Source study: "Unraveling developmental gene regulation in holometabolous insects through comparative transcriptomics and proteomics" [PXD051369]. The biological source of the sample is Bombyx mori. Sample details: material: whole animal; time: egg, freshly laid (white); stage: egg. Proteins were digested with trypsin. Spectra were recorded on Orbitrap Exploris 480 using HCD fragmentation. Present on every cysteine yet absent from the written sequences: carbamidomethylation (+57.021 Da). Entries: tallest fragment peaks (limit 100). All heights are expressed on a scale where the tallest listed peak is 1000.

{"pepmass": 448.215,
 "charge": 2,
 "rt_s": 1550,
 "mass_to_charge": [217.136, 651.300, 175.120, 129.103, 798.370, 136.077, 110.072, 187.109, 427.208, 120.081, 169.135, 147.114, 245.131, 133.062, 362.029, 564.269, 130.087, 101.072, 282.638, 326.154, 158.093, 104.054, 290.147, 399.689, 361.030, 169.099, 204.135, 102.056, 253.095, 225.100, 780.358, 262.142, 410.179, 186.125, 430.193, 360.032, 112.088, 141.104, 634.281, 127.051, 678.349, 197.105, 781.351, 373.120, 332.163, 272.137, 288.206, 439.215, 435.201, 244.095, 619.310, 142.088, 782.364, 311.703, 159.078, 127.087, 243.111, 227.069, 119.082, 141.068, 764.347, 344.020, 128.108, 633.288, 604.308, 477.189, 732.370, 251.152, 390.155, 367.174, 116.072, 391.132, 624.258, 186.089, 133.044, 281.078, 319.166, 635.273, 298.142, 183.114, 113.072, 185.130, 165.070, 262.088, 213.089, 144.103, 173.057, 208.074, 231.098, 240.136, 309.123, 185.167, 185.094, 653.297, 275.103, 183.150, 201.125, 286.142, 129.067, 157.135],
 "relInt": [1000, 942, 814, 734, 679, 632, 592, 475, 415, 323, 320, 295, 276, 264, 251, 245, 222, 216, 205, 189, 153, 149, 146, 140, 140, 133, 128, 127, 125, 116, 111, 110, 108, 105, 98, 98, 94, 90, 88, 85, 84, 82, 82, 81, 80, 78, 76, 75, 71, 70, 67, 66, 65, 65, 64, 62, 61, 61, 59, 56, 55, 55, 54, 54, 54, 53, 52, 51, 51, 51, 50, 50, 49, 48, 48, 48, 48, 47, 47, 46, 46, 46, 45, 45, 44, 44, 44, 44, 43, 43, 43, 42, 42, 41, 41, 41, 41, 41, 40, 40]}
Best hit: PFSHHDR
Estimated confidence: almost certain
Modified residues: none | Formula: C39H54N14O11 | Monoisotopic mass: 894.4096 Da | Intensity explained: 49% | Measured neutral mass: 894.415 Da | Termini: one end was not made by the enzyme
Fragment annotation: 175.12 (y1); 290.15 (y2); 427.21 (y3); 564.27 (y4); 282.64 (y4^2); 651.30 (y5); 326.15 (y5^2); 798.37 (y6); 399.69 (y6^2); 245.13 (b2); 332.16 (b3); 158.09 (y1-NH3); 272.14 (y2-H2O); 410.18 (y3-NH3); 633.29 (y5-H2O); 780.36 (y6-H2O); 781.35 (y6-NH3); 217.14 (a2); 197.11 (SH-CO internal); 225.10 (SH internal); 253.10 (HD internal); 390.16 (HHD internal); 477.19 (SHHD internal); 110.07 (imm(H)); 112.09 (imm(R-NH3)); 120.08 (imm(F))